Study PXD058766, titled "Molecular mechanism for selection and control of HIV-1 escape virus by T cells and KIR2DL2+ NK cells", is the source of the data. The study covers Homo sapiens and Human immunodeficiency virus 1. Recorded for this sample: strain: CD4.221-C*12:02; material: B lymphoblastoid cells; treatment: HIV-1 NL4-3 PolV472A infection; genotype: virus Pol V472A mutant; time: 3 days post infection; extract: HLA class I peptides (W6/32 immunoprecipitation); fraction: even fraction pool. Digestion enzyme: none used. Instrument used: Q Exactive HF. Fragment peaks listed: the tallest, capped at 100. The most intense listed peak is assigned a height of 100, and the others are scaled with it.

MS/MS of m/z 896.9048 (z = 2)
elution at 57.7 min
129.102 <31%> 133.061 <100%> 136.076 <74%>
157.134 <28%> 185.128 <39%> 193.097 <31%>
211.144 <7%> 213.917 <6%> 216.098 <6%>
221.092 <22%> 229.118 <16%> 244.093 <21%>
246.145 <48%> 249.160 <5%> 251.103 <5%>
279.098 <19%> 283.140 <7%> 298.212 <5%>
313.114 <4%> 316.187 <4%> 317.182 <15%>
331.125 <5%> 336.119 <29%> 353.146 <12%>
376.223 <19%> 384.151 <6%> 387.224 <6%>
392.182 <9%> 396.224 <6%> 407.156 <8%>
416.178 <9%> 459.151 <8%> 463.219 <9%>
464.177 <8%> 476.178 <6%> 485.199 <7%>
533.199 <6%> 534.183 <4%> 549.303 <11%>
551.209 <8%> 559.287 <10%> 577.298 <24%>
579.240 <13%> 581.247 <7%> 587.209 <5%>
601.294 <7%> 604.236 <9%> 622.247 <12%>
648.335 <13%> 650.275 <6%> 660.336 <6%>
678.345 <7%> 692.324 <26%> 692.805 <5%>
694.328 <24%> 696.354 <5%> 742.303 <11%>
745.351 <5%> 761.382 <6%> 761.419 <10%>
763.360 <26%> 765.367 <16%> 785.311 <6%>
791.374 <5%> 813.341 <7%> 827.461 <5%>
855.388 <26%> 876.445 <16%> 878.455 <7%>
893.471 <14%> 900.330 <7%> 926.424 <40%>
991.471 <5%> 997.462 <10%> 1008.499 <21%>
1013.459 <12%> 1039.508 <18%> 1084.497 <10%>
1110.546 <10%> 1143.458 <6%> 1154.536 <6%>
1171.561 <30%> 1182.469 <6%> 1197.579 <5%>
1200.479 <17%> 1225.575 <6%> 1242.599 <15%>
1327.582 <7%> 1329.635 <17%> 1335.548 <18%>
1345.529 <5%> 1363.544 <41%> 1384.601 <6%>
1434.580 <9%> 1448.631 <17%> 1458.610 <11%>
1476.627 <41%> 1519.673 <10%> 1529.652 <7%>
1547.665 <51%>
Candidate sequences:
1. GYDQSAYDGKDYIALN - very high, 99%
Formula: C79H113N19O29
Calculated mass: 1791.7952 Da
Error: -0.1 ppm
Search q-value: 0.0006
Observed mass: 1791.795 Da
Peak assignments:
133.06,y1
136.08,immonium Y
157.13,IA-28 internal
185.13,IA internal
193.10,a2
216.10,QS internal
221.09,b2
229.12,y2-17
244.09,DQ internal
246.15,y2
251.10,YD-28 internal
279.10,YD internal
298.21,IAL internal
313.11,DQS-18 internal
317.18,y3
331.13,DQS internal
336.12,b3
392.18,DYI internal
407.16,YDQ internal
416.18,DGKD internal
463.22,DYIA internal
464.18,b4
533.20,b5-18
534.18,b5-17
551.21,b5
604.24,b6-18
622.25,b6
785.31,b7
876.45,y8-17
893.47,y8
900.33,b8
991.47,y9-17
1008.50,y9
1154.54,y10-17
1171.56,y10
1182.47,b11-18
1200.48,b11
1225.58,y11-17
1242.60,y11
1329.64,y12
1335.55,a12
1345.53,b12-18
1363.54,b12
1448.63,a13
1458.61,b13-18
1476.63,b13
1519.67,a14
1529.65,b14-18
1547.67,b14